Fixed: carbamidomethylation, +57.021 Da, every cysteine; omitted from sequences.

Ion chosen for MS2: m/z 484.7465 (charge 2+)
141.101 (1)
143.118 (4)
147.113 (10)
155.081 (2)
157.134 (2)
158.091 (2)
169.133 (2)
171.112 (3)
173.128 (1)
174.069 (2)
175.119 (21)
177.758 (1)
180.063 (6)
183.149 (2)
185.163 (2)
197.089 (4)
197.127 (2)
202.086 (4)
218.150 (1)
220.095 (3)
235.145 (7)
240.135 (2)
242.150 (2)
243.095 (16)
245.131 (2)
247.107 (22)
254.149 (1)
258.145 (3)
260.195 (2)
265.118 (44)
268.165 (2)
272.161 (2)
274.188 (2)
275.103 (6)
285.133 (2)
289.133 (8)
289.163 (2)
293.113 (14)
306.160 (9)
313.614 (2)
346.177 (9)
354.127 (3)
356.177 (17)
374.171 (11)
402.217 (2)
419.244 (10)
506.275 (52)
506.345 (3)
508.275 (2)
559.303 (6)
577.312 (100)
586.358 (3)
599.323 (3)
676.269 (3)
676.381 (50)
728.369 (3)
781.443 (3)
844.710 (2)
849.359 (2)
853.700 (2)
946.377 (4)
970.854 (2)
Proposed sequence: EYVASLMR - 99%
Modified residues: none
Molecular formula: C42H69N11O13S
Calculated mass: 967.4797 Da
Explained intensity: 69%
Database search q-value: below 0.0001
Protein match: Uncharacterized protein (B9G79_12910, A0A1Z3NAB1)
Protein's organism: Bdellovibrio bacteriovorus
Precursor neutral mass: 967.478 Da
Order not shown by the fragments: E1-Y2
Labelled peaks: 143.118 internal-VA-CO, 158.091 y_1-NH3, 171.112 internal-VA, 175.119 y_1, 240.135 internal-VAS-H2O, 245.131 y_4-NH3++, 254.149 internal-ASL-H2O, 258.145 internal-VAS, 265.118 a_2, 272.161 internal-ASL, 275.103 b_2-H2O, 289.133 y_2-NH3, 289.163 y_5++, 293.113 b_2, 306.160 y_2, 374.171 b_3-H2O, 402.217 y_3-NH3, 419.244 y_3, 506.275 y_4, 559.303 y_5-H2O, 577.312 y_5, 676.381 y_6

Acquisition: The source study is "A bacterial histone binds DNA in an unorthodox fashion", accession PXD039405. The sample: organism: Bdellovibrio bacteriovorus; material: cells; extract: whole cell extract; method: Q Exactive, HCD, 120 min gradient. Digestion protease: trypsin. Fragmented by HCD.